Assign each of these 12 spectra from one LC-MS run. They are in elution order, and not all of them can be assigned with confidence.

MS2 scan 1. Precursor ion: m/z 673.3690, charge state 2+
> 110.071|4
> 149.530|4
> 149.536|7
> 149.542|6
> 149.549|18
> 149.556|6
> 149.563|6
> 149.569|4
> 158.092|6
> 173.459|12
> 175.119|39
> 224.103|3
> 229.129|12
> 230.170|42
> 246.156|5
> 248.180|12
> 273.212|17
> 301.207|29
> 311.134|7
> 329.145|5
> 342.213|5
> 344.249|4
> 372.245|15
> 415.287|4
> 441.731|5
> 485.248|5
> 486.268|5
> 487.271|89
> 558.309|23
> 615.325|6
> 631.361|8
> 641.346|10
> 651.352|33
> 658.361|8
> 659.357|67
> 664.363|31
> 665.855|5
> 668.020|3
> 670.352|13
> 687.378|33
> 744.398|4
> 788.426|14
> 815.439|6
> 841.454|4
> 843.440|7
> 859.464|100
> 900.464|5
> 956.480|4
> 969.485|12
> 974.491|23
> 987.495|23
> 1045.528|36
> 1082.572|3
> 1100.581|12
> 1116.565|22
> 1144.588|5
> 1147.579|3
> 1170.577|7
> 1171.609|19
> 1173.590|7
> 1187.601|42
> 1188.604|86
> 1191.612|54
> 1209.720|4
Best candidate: [TMT6plex]-AADATPSGSLAR [firm]
Modifications: a TMT 6/10/11-plex tag on the N-terminus
Error: +2.5 ppm
Intensity explained: 64%
Bond coverage: 10 of 11
Matched peaks: 158.09 -> y1-NH3+; 175.12 -> y1+; 229.13 -> y2-NH3+; 230.17 -> whole tag; 246.16 -> y2+; 273.21 -> a1+; 301.21 -> b1+; 329.15 -> PSGS internal; 342.21 -> y3-NH3+; 344.25 -> a2+; 372.25 -> b2+; 486.27 -> y5-NH3+; 487.27 -> b3+; 558.31 -> b4+; 631.36 -> a5+; 641.35 -> b5-H2O+; 659.36 -> b5+; 664.36 -> prec-H2O++; 670.35 -> y7-NH3+; 687.38 -> y7+; 788.43 -> y8+; 841.45 -> y9-H2O+; 843.44 -> b7+; 859.46 -> y9+; 900.46 -> b8+; 956.48 -> y10-H2O+; 969.49 -> b9-H2O+; 974.49 -> y10+; 987.50 -> b9+; 1045.53 -> y11+; 1082.57 -> b10-H2O+; 1100.58 -> b10+; 1171.61 -> b11+

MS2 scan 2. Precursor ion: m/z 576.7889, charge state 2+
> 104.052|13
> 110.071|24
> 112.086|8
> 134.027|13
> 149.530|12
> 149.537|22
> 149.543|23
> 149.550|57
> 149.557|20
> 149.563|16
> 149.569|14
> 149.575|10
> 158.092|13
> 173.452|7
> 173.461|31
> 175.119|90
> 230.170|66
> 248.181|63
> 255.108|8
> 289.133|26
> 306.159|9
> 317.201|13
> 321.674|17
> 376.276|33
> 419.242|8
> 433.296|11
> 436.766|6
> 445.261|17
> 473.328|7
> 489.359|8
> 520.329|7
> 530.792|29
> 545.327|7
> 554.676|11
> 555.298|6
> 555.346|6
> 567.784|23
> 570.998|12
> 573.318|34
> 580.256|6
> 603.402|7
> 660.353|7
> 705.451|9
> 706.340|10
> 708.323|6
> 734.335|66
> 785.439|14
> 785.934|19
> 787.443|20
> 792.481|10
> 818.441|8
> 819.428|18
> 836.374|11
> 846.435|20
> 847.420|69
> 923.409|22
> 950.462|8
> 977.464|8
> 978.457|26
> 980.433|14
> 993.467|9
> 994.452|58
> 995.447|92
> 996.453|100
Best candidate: [TMT6plex]-SQQ[Deamidated]C[Carbamidomethyl]LMR [good]
Modifications: a TMT 6/10/11-plex tag on the N-terminus, deamidation on Q3 and carbamidomethylation on C4
Error: +0.2 ppm
Intensity explained: 35%
Bond coverage: 5 of 6
Matched peaks: 104.05 -> imm M; 112.09 -> imm R-NH3; 158.09 -> y1-NH3+; 175.12 -> y1+; 230.17 -> whole tag; 289.13 -> y2-NH3+; 306.16 -> y2+; 317.20 -> b1+; 419.24 -> y3+; 445.26 -> b2+; 567.78 -> prec-H2O++; 706.34 -> a4+; 708.32 -> y5+; 734.34 -> b4+; 819.43 -> a5+; 836.37 -> y6+; 847.42 -> b5+; 950.46 -> a6+; 978.46 -> b6+

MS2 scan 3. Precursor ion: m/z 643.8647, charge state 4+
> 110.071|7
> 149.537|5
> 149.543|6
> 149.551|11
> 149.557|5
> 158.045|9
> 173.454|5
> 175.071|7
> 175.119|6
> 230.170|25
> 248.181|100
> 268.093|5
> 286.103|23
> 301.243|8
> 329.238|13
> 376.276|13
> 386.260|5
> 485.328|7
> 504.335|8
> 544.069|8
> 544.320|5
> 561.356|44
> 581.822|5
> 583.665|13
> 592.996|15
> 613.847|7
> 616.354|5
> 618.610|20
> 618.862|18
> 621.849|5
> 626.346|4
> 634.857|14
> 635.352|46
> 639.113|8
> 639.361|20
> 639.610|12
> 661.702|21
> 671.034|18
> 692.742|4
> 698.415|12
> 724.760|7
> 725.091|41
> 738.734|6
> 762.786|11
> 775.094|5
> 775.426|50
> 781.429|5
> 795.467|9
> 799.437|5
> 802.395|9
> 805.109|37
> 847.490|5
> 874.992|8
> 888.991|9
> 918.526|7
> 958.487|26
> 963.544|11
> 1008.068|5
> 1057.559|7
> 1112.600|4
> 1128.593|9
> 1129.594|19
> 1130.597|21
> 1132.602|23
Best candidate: [TMT6plex]-GGSK[TMT6plex]GQLPSGSSQFPHGQK[TMT6plex] via the M+1 peak [fair]
Matched peaks: 110.07 -> imm H; 230.17 -> whole tag; 376.28 -> y1+; 504.34 -> y2+; 561.36 -> y3+; 639.11 -> prec-H2O++++; 639.36 -> prec-NH3++++; 639.61 -> prec-NH3++++ isotope; 671.03 -> b16+++; 698.42 -> y4+; 795.47 -> y5+; 888.99 -> b14++

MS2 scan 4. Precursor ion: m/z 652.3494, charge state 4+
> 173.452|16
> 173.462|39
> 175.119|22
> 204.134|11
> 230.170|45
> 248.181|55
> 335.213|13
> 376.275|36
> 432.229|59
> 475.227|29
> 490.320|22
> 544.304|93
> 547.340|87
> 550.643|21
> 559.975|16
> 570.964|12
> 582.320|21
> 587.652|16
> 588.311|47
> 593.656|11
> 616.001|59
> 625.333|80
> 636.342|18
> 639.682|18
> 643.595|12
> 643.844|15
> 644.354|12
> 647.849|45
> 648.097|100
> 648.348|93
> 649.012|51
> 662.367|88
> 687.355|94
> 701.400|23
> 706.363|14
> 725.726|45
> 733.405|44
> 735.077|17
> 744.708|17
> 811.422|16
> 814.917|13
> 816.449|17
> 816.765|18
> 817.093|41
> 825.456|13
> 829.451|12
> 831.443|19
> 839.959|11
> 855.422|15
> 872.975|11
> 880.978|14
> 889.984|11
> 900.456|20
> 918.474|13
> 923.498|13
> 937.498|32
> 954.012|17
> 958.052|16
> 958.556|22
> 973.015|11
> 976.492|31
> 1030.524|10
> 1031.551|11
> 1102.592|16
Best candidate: [TMT6plex]-SN[Deamidated]GTK[TMT6plex]RPAMLDNEADGNK[TMT6plex] [fair]
Matched peaks: 230.17 -> whole tag; 376.28 -> y1+; 432.23 -> b2+; 490.32 -> y2+; 544.30 -> b11+++; 547.34 -> y3+; 582.32 -> b12+++; 625.33 -> b13+++; 644.35 -> y4-H2O+; 647.85 -> prec-H2O++++; 648.10 -> prec-NH3++++; 648.35 -> prec-NH3++++ isotope; 649.01 -> b14+++; 662.37 -> y4+; 687.36 -> b15+++; 706.36 -> b16+++; 725.73 -> y16+++; 733.41 -> y5+; 872.98 -> b12++; 937.50 -> b13++; 973.02 -> b14++; 976.49 -> y7+; 1030.52 -> b15++

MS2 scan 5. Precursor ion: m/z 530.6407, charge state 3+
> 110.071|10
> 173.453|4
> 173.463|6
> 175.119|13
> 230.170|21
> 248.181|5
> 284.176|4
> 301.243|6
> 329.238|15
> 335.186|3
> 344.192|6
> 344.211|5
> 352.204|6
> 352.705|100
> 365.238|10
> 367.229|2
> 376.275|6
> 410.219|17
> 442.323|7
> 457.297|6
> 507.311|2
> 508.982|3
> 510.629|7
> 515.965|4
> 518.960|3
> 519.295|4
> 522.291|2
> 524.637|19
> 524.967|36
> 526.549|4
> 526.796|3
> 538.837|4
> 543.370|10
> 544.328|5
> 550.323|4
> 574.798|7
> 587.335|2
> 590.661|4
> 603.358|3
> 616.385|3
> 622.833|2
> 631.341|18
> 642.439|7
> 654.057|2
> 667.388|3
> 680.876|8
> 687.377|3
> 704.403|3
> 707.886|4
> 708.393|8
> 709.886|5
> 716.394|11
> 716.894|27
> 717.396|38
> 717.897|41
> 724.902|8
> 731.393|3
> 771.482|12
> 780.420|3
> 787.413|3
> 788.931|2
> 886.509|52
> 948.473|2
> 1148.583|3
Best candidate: unknown

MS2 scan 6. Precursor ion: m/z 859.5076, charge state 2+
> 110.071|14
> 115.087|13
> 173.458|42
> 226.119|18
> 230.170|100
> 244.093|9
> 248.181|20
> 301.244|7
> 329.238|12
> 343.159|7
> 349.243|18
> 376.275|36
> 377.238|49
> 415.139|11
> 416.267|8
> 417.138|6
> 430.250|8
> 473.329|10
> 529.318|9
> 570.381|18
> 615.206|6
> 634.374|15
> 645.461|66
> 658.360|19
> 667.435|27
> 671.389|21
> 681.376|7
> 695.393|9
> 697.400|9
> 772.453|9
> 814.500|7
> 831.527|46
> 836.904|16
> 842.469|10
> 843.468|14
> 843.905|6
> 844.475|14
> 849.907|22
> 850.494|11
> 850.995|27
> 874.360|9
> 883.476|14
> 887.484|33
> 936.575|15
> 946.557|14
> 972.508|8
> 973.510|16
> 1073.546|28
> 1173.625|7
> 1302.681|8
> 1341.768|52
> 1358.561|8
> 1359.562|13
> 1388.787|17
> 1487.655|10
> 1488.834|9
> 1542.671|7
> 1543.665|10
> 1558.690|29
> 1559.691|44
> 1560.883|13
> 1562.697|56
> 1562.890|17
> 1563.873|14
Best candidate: [TMT6plex]-FPGQLN[Deamidated]ADLRK[TMT6plex] [firm]
Modifications: a TMT 6/10/11-plex tag on the N-terminus, deamidation on N6 and a TMT 6/10/11-plex tag on K11
Error: +4.5 ppm
Intensity explained: 43%
Bond coverage: 5 of 10
Matched peaks: 230.17 -> whole tag; 349.24 -> a1+; 376.28 -> y1+; 377.24 -> b1+; 416.27 -> y5++; 645.46 -> y3+; 671.39 -> y10++; 772.45 -> b5+; 814.50 -> y5-NH3+; 831.53 -> y5+; 850.49 -> prec-H2O++; 851.00 -> prec-NH3++; 887.48 -> b6+; 946.56 -> y6+; 1073.55 -> b8+; 1341.77 -> y10+

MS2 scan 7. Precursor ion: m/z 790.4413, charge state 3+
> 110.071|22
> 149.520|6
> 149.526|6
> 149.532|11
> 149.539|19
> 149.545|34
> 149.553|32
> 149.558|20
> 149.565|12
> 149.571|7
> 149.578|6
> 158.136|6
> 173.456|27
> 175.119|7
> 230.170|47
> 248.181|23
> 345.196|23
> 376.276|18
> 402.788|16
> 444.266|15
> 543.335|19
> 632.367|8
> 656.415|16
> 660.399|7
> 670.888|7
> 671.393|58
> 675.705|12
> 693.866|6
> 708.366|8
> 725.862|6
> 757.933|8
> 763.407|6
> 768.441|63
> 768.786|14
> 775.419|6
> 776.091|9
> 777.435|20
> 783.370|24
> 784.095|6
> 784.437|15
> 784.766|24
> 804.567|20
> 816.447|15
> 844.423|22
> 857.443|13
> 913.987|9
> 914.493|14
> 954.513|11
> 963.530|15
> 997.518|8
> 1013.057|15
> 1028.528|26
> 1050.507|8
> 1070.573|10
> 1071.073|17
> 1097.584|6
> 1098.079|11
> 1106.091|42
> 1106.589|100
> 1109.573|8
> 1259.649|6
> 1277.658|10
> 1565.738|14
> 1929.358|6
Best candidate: [TMT6plex]-DVVIC[Carbamidomethyl]PDASLEDAK[TMT6plex]K[TMT6plex] with a sodium ion in place of a proton (+21.982 Da) (unlocalised) [good]
Matched peaks: 230.17 -> whole tag; 345.20 -> b1+; 376.28 -> y1+; 402.79 -> y3++; 444.27 -> b2+; 543.34 -> b3+; 656.42 -> b4+; 660.40 -> y8++; 675.71 -> y14+++; 777.44 -> y10++; 784.44 -> prec-H2O+++; 784.77 -> prec-NH3+++; 804.57 -> y3+; 816.45 -> b5+; 857.44 -> y11++; 913.99 -> y12++; 914.49 -> y12++ isotope; 954.51 -> y13-H2O++; 963.53 -> y13++; 997.52 -> b14++; 1013.06 -> y14++; 1050.51 -> b7+; 1565.74 -> b12+

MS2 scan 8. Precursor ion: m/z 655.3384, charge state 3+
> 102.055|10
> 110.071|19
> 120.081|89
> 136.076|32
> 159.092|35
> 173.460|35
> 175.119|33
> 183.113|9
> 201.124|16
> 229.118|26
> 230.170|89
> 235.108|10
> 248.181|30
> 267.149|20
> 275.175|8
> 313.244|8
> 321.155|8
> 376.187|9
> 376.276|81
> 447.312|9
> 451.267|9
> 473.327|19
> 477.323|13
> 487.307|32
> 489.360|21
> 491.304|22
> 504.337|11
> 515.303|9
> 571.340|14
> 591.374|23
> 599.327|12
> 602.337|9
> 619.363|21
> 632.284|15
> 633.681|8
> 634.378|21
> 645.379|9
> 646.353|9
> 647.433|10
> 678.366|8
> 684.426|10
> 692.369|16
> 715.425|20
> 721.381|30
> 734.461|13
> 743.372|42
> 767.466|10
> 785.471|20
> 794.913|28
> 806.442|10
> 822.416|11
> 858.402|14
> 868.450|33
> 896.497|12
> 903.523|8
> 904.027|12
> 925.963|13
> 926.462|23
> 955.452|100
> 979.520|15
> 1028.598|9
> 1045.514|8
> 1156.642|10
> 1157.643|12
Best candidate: LDFFEK[TMT6plex]PDYEYLR [firm]
Modifications: a TMT 6/10/11-plex tag on K6
Error: +0.2 ppm
Intensity explained: 46%
Bond coverage: 9 of 12
Matched peaks: 102.06 -> imm E; 120.08 -> imm F; 136.08 -> imm Y; 175.12 -> y1+; 201.12 -> a2+; 229.12 -> b2+; 230.17 -> whole tag; 376.19 -> b3+; 451.27 -> y3+; 634.38 -> FEK[TMT6plex] internal; 721.38 -> y9++; 743.37 -> y5+; 794.91 -> y10++; 858.40 -> y6+; 868.45 -> y11++; 925.96 -> y12++; 926.46 -> y12++ isotope; 955.45 -> y7+

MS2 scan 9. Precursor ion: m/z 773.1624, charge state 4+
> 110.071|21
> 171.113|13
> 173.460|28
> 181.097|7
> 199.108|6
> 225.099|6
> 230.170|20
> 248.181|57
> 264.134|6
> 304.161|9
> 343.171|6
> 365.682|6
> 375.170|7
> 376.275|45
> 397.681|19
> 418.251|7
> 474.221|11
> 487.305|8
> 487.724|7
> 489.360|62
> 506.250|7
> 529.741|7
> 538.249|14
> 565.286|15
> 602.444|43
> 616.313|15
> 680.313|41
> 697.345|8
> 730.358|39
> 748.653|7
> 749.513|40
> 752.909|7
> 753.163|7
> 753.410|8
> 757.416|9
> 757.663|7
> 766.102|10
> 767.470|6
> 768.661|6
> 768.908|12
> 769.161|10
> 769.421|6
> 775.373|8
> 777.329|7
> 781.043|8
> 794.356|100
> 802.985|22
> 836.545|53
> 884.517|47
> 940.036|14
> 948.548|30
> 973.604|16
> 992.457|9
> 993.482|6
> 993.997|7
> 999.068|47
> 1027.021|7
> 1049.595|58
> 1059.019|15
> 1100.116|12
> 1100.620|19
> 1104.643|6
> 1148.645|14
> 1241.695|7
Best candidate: [TMT6plex]-STM[Oxidation]DNPTTTQYASLMHSFILK[TMT6plex]AR via the M+2 peak [tentative]
Matched peaks: 110.07 -> imm H; 230.17 -> whole tag; 418.25 -> b2+; 565.29 -> b3+; 616.31 -> b4-CH4SO+; 680.31 -> b4+; 730.36 -> b5-CH4SO+; 777.33 -> b5-NH3+; 794.36 -> b5+; 992.46 -> b7+

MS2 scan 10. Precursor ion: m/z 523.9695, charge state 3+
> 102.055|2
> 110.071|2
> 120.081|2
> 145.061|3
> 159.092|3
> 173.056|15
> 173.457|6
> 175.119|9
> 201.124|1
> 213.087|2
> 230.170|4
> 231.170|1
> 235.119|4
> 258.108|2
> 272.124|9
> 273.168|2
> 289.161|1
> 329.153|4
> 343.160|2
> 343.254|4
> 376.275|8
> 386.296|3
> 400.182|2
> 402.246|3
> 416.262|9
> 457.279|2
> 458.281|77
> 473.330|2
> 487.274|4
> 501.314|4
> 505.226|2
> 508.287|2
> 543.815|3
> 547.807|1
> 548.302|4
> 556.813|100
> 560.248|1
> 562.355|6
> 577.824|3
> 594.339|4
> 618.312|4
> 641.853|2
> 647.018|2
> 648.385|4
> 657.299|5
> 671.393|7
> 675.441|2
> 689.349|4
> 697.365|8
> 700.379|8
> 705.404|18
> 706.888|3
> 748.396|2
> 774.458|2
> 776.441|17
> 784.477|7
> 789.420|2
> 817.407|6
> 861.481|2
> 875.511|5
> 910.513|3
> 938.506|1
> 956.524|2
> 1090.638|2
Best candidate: [TMT6plex]-LDPHLVLDQLR with a sodium ion in place of a proton (+21.982 Da); the site is not settled [good]
Matched peaks: 110.07 -> imm H; 175.12 -> y1+; 213.09 -> DP internal; 230.17 -> whole tag; 235.12 -> PH internal; 343.25 -> b1+; 416.26 -> y3+; 458.28 -> b2+; 508.29 -> y8++; 547.81 -> y9-H2O++; 548.30 -> y9-NH3++; 556.81 -> y9++; 577.82 -> b8++; 641.85 -> b9++; 697.37 -> PHLVLD[Cation:Na] internal; 748.40 -> y6-NH3+; 861.48 -> y7-NH3+

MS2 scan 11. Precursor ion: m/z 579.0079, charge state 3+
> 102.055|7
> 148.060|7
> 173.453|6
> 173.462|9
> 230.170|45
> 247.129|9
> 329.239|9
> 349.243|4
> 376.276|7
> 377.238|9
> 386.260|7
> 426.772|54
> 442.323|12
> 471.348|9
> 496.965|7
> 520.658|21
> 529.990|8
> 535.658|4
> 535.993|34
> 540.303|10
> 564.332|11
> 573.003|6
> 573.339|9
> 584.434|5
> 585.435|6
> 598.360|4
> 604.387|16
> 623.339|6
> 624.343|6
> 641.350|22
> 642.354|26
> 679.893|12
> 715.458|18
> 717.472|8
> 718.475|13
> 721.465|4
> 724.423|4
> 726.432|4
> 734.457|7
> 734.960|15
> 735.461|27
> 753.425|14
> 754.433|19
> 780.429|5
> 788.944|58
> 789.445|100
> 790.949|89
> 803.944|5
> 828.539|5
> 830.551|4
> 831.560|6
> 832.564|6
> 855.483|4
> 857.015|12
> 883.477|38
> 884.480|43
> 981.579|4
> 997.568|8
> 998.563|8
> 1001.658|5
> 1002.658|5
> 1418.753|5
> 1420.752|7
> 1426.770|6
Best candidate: [TMT6plex]-FYTIEILK[TMT6plex]VE, carrying a sodium ion in place of a proton (+21.982 Da) at an undetermined site [good]
Matched peaks: 102.06 -> imm E; 148.06 -> y1+; 230.17 -> whole tag; 247.13 -> y2+; 349.24 -> a1+; 377.24 -> b1+; 540.30 -> b2+; 573.00 -> prec-H2O+++; 573.34 -> prec-H2O+++ isotope; 598.36 -> y8++; 604.39 -> y3+; 623.34 -> b3-H2O+; 641.35 -> b3+; 679.89 -> y9++; 717.47 -> y4+; 754.43 -> b4+; 830.55 -> y5+; 981.58 -> y6+

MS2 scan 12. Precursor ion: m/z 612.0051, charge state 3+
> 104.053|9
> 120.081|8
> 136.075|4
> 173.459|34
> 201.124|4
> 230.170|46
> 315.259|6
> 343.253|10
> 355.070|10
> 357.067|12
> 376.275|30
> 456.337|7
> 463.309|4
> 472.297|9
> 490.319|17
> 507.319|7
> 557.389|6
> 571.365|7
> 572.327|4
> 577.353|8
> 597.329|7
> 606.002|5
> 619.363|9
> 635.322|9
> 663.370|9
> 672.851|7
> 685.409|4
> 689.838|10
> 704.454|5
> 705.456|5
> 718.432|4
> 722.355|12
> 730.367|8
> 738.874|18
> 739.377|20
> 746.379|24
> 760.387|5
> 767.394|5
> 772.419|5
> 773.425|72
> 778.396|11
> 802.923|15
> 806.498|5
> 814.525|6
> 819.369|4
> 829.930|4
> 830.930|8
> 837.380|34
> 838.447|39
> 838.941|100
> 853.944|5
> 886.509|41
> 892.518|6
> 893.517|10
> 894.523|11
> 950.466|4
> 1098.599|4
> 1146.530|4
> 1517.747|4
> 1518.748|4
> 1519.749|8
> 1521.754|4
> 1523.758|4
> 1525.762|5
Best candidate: unassigned

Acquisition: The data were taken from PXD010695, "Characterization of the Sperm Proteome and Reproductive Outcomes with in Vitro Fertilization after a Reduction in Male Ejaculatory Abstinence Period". Origin (species): Homo sapiens. Experimental condition: material: sperm from semen; clinical group: normal. The proteins had been digested by trypsin. The instrument was Orbitrap Fusion, and the fragmentation method was HCD.